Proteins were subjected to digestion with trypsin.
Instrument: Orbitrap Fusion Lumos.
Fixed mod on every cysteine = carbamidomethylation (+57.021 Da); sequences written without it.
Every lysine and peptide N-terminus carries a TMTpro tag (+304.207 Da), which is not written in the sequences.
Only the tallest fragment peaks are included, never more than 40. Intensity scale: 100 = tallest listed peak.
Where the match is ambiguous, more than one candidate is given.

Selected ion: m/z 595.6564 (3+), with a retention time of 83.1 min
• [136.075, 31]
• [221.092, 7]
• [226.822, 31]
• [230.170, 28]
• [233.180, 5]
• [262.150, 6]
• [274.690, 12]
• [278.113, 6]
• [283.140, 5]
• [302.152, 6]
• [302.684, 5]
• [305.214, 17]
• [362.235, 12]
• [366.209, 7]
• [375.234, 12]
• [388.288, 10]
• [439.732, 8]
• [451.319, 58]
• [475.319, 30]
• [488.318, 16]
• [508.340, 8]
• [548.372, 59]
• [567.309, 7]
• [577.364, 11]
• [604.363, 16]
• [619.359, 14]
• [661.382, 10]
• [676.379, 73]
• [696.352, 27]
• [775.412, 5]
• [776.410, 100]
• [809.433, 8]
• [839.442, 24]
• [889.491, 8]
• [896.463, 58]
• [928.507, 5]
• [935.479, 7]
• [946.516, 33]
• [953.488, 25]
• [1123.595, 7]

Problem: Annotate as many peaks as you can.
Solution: y2+ +SR = 262.150, y3+ +L = 375.234, y4+ +L = 488.318, y5+ +M = 619.359, y6+ +G = 676.379, y7+ +Y = 839.442, y8+ +G = 896.463, b1+ +G = 362.235, b2+ +L = 475.319, b3+ +E = 604.363, b4+ +G = 661.382, b5+ +D = 776.410, b6+ +L = 889.491, b7+ +G = 946.516, y8-H2O++ = 439.732, b7-H2O+ = 928.507, GY internal = 221.092, GYG internal = 278.113, GML internal = 302.152, Imm-Y = 136.075, intact tag = 305.214

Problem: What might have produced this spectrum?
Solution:
* GLEGDLGYGMLLSR - 99%